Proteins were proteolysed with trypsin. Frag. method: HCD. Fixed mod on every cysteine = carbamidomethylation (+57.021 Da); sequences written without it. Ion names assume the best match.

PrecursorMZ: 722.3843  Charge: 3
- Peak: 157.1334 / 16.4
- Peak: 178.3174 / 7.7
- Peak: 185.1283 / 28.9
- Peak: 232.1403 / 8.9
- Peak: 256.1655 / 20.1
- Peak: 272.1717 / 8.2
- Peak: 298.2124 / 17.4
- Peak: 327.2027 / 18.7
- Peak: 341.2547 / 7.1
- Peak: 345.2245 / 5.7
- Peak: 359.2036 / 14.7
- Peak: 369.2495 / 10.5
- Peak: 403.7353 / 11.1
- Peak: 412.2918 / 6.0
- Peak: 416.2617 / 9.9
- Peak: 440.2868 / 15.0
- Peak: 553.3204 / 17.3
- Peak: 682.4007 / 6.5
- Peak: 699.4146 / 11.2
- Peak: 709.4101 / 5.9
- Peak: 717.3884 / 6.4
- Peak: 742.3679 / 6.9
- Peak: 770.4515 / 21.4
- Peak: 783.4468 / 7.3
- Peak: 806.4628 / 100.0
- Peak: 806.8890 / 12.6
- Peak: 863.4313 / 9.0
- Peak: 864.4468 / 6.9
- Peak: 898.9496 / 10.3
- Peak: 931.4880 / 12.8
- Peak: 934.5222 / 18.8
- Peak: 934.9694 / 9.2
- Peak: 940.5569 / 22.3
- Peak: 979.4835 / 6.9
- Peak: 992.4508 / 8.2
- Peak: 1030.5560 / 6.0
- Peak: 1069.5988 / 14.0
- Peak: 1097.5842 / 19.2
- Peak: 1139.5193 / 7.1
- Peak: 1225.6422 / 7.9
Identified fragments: 232.1403: y2+ | 345.2245: y3+ | 416.2617: y4+ | 553.3204: y5+ | 709.4101: y7+ | 806.4628: y8+ | 403.7353: y8++ | 934.5222: y9+ | 1097.5842: y10+ | 1225.6422: y11+ | 742.3679: y13++ | 806.8890: y14++ | 863.4313: y15++ | 898.9496: y16++ | 185.1283: b2+ | 298.2124: b3+ | 369.2495: b4+ | 440.2868: b5+ | 157.1334: a2+ | 341.2547: a4+ | 412.2918: a5+ | 256.1655: int ALA | 327.2027: int ALAA
Possible peptides:
1. LALAAIEEEQYQPGVHAIGR (confidence 99%)
Chemical formula: C96H153N27O30
Calculated mass: 2164.1277 Da
Explained intensity: 68%